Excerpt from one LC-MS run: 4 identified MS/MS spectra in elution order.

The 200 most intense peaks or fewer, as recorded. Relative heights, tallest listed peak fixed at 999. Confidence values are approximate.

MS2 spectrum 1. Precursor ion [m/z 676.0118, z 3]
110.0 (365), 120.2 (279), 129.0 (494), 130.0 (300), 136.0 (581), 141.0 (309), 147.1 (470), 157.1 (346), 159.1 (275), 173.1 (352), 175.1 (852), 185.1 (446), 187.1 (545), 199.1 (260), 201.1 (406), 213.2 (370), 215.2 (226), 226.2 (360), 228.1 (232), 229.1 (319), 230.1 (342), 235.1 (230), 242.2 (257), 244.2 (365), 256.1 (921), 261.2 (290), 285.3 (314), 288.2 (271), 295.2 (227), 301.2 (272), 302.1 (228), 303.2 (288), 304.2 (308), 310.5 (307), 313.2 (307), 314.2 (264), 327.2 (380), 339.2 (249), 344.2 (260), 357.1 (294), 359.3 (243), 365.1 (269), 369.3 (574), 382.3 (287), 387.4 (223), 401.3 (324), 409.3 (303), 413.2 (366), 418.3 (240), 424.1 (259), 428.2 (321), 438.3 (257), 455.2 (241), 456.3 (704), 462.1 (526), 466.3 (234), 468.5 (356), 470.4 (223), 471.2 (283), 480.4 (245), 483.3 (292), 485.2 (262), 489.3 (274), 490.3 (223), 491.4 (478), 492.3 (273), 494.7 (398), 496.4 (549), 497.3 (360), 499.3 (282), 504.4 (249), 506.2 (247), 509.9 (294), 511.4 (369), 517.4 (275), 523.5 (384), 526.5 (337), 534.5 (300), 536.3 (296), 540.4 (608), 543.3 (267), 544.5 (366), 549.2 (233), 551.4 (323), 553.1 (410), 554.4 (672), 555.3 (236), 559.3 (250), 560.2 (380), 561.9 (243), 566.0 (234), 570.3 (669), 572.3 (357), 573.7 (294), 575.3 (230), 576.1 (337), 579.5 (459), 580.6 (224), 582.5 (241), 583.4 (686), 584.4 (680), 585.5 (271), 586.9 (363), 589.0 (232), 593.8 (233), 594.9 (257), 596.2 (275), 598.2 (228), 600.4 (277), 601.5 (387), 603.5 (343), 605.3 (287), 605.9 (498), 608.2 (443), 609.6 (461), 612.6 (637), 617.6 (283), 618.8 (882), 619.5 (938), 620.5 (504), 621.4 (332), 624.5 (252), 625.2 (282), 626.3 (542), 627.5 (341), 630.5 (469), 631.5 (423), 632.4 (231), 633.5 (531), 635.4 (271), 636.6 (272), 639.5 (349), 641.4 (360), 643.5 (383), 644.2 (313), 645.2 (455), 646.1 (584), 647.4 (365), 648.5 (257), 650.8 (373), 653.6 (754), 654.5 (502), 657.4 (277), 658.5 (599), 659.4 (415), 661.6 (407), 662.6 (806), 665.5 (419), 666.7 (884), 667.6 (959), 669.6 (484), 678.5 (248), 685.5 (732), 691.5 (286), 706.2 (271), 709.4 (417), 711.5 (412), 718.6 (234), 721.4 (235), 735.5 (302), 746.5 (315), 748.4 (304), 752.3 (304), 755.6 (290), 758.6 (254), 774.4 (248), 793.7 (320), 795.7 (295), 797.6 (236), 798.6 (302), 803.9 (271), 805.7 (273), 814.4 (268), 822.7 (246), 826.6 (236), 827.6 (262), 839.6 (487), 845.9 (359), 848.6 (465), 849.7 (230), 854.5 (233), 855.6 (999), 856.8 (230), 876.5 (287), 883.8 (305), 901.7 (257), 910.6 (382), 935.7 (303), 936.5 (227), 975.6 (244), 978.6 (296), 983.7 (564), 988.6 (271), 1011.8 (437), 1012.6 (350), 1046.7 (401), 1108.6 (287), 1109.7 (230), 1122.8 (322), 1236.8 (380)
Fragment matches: 110.0 imm(H), 159.1 a_2, 175.1 y_1, 187.1 b_2, 304.2 y_2, 418.3 b_5, 499.3 b_6-H2O or b_11-H2O 2+, 517.4 b_6, 540.4 y_4, 570.3 y_10 2+, 653.6 y_5, 662.6 y_12 2+, 752.3 y_6, 755.6 y_14 2+, 839.6 y_7, 848.6 y_16 2+, 910.6 y_8, 1011.8 y_9, 1012.6 y_9 isotope, 1236.8 y_11
First choice: GESGSVSVSPQTASVIHVER
Chance of being right: 0.99
Modified residues: none
Precursor mass error: +0.4 ppm
Backbone bonds with an ion: 15 of 19
Stretches of unproven order: G1-E2, S3-G4, S7-V8, H17-V18

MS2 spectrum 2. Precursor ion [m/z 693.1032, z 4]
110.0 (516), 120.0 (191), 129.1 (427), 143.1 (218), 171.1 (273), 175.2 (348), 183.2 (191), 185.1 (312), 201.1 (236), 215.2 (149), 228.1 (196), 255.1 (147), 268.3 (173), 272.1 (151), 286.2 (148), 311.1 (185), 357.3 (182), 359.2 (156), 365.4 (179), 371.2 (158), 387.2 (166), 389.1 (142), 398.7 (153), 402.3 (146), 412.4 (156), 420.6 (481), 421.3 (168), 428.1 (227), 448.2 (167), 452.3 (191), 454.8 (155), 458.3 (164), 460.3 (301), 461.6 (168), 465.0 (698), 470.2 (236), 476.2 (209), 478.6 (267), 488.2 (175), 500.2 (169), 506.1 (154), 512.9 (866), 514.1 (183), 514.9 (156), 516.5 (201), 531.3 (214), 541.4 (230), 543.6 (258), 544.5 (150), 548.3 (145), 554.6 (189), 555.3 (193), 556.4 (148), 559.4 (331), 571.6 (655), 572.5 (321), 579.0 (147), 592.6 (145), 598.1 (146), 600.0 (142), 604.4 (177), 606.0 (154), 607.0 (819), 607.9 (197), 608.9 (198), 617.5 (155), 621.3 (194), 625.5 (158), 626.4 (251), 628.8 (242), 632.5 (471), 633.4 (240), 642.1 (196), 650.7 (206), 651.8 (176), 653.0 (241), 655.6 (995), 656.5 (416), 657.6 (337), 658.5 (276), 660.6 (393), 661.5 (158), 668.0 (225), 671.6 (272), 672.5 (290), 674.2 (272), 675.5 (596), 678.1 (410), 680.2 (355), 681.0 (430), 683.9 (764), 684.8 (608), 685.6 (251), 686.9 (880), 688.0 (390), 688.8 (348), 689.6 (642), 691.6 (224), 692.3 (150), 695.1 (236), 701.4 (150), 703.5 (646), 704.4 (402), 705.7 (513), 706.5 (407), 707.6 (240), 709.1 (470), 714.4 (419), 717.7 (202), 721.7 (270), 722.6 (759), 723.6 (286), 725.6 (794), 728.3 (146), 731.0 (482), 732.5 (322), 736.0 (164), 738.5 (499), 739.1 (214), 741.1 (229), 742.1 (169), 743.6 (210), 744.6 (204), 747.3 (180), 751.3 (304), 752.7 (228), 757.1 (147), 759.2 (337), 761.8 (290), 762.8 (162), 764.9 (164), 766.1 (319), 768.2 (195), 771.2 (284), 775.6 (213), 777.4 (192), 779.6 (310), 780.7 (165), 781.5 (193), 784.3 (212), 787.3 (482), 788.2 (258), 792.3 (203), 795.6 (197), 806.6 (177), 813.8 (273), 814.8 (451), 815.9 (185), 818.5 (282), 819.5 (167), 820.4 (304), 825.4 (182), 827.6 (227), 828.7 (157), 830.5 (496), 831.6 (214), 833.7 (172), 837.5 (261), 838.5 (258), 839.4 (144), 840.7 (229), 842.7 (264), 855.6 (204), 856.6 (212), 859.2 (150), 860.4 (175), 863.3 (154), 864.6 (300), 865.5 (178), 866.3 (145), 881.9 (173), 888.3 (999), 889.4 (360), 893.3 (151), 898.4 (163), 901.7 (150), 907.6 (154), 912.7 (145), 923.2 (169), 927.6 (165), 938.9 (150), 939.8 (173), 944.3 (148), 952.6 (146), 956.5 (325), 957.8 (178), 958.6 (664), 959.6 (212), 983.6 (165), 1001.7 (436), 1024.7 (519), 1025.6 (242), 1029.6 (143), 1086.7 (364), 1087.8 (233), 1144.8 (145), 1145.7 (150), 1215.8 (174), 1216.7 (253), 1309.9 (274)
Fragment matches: 110.0 imm(H), 120.0 imm(F), 175.2 y_1, 460.3 y_4, 531.3 y_5, 571.6 b_10 2+, 607.0 b_11 2+ or y_12 2+, 632.5 y_6, 633.4 y_6 isotope, 655.6 y_13 2+, 703.5 y_7, 722.6 b_6, 723.6 b_6 isotope, 731.0 b_13 2+, 779.6 y_15 2+ or b_14 2+, 840.7 y_8, 907.6 y_18 2+, 927.6 y_9, 956.5 b_8, 1024.7 y_10, 1025.6 y_10 isotope, 1309.9 y_13
First choice: KGFQFNPHANAFTPSTPSHATAATLR
Chance of being right: 0.99
Modified residues: none
Precursor mass error: +1.9 ppm
Backbone bonds with an ion: 12 of 25
Stretches of unproven order: K1-N6, P7-H8, A9-N10, A11-T13, P14-T16, A23-L25

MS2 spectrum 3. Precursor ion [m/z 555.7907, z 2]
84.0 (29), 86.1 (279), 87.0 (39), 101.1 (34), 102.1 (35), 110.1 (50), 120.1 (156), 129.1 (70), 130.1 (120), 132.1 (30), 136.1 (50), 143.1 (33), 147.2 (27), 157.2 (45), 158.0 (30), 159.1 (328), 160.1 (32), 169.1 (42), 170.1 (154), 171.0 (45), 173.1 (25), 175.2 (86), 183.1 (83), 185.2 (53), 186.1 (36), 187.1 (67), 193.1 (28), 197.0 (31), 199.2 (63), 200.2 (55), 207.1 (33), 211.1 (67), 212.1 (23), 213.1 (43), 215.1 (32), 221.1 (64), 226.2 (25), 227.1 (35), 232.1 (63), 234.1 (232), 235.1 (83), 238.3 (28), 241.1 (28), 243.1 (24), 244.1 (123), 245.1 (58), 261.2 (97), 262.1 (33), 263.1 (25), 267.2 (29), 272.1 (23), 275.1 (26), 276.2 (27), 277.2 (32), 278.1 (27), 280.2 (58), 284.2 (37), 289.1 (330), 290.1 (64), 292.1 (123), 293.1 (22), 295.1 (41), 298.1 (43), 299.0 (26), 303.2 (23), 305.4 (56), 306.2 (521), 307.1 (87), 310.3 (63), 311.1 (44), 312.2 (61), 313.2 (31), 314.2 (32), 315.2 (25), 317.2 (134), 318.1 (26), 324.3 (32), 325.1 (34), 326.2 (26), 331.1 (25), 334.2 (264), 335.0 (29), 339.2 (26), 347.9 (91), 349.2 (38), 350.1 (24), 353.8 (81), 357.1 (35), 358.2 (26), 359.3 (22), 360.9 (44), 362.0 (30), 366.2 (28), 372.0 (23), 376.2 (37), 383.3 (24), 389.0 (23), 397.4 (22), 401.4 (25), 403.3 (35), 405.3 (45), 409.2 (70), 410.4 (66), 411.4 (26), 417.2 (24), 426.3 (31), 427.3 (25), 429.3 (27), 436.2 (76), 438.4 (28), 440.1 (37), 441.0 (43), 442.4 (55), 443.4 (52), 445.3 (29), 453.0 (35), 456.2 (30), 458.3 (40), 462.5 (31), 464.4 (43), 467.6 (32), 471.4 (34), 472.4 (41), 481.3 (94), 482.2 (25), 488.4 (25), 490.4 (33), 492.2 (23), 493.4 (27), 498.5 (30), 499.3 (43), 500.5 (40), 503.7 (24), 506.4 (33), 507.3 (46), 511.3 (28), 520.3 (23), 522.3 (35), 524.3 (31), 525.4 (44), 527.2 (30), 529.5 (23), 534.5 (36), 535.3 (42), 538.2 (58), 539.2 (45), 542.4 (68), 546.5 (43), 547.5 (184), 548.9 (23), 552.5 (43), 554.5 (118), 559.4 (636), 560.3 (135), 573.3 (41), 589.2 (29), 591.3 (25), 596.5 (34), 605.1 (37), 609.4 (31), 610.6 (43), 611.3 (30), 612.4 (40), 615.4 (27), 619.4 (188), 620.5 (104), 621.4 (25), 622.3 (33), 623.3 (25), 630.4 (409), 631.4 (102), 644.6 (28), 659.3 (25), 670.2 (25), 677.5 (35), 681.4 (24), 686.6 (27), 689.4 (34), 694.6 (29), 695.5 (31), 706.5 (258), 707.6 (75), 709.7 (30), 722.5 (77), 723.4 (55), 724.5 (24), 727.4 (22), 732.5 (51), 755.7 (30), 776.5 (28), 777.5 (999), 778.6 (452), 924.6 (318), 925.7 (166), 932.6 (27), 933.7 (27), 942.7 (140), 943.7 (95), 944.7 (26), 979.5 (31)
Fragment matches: 86.1 imm(L/I), 120.1 imm(F), 175.2 y_1, 244.1 y_2-H2O, 306.2 a_2, 317.2 b_2-NH3, 334.2 b_2, 349.2 y_3, 481.3 b_3, 482.2 b_3 isotope, 559.4 y_5, 560.3 y_5 isotope, 630.4 y_6, 777.5 y_7, 778.6 y_7 isotope, 924.6 y_8, 925.7 y_8 isotope
First choice: WFFAPLSSR
Chance of being right: 0.99
Modified residues: none
Precursor mass error: +0.9 ppm
Backbone bonds with an ion: 6 of 8
Stretches of unproven order: P5-L6

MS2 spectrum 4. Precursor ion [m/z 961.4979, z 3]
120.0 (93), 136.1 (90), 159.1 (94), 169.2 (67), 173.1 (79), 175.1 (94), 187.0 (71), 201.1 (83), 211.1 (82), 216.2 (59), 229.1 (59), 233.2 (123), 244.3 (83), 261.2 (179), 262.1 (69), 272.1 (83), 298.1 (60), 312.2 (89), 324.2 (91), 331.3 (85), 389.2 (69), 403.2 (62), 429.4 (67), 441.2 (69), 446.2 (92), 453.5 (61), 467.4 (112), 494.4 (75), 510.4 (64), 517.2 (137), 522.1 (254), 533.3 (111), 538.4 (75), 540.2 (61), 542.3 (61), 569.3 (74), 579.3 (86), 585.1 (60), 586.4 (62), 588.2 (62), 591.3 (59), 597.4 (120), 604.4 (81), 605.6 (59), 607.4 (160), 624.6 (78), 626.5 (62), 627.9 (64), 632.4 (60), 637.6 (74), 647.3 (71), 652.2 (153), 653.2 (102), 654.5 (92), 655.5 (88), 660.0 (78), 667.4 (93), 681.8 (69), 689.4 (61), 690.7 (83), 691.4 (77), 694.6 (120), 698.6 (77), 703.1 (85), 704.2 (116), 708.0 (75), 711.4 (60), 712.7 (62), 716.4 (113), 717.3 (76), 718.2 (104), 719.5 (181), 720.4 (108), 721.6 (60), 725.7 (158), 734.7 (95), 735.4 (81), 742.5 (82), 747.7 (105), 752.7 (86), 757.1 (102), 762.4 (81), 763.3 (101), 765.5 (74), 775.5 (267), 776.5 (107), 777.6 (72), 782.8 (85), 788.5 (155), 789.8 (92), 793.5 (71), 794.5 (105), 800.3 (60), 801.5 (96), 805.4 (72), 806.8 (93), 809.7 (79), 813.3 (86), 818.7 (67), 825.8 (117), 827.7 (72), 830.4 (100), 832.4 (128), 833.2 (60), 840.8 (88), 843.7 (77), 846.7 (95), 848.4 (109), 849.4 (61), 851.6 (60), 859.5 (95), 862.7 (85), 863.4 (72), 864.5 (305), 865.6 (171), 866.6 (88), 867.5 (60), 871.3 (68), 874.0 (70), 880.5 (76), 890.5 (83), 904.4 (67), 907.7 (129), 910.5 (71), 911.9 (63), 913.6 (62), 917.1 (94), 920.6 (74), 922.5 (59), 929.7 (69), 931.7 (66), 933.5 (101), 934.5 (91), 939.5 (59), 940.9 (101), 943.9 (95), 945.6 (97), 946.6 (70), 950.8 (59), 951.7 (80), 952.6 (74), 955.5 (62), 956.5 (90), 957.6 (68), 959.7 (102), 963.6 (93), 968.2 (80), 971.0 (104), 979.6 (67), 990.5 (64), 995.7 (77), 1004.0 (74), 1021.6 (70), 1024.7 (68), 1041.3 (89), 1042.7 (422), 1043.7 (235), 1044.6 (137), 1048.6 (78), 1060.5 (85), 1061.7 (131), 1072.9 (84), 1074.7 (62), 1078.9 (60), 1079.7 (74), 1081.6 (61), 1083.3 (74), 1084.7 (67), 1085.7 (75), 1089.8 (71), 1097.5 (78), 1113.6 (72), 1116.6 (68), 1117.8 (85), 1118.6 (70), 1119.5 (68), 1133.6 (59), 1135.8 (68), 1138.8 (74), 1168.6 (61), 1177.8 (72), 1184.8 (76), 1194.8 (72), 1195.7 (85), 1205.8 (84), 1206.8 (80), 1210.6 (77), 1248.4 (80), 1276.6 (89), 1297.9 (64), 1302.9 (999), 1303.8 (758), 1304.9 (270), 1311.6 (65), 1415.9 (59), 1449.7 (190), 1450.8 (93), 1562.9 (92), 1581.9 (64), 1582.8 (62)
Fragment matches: 136.1 imm(Y), 494.4 b_5, 522.1 y_10 2+, 533.3 y_5, 607.4 b_6, 632.4 y_6, 652.2 y_12 2+, 694.6 b_7, 719.5 y_7, 720.4 y_7 isotope, 734.7 b_15 2+, 775.5 b_8-H2O, 776.5 b_8-H2O isotope, 793.5 b_8, 832.4 y_8, 833.2 y_8 isotope, 864.5 b_9, 865.6 b_9 isotope, 933.5 b_10-H2O, 945.6 y_9, 946.6 y_9 isotope, 951.7 b_10, 1042.7 y_10, 1043.7 y_10 isotope, 1061.7 b_11-H2O, 1079.7 b_11, 1138.8 y_22 2+, 1194.8 b_12, 1205.8 y_11, 1206.8 y_11 isotope, 1302.9 y_12, 1303.8 y_12 isotope, 1415.9 y_13
First choice: DAVHALSVASQDDASLPYPLLSVGESLK
Chance of being right: 0.99
Modified residues: none
Precursor mass error: +0.3 ppm
Backbone bonds with an ion: 17 of 27
Stretches of unproven order: D1-A5, D13-S15, G24-K28

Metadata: The biological source of the sample is Toxoplasma gondii. The proteins underwent trypsin digestion. The spectra were recorded on Orbitrap Eclipse. Fragment m/z values are accurate only to about 0.5.